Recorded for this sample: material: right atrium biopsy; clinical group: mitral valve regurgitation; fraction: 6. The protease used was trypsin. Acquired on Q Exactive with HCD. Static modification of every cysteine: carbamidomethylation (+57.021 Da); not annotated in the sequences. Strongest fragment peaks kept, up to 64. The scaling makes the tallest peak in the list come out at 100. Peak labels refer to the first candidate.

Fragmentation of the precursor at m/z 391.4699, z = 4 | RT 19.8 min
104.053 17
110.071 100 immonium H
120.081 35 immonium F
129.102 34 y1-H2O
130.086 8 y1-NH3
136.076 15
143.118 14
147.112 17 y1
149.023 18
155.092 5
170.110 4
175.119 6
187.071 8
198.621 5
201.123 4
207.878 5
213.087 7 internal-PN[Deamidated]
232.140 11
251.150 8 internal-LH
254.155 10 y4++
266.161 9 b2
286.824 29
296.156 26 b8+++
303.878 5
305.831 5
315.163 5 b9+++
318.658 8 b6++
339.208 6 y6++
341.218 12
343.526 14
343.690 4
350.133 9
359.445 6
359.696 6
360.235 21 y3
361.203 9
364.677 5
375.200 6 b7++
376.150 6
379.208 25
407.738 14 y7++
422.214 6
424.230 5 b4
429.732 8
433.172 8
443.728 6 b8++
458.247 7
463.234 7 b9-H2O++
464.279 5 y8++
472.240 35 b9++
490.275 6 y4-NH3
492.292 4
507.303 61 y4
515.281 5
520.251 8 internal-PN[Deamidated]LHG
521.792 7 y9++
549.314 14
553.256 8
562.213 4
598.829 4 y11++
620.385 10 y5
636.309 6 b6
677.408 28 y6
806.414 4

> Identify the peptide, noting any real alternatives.
HKTGPN[Deamidated]LHGLFGRK, secure, 99%

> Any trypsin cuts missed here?
2, after K2 and R13.

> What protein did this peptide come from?
Cytochrome c (CYCS, P99999), residues 27 to 40 (other genes whose proteins hold it: 2).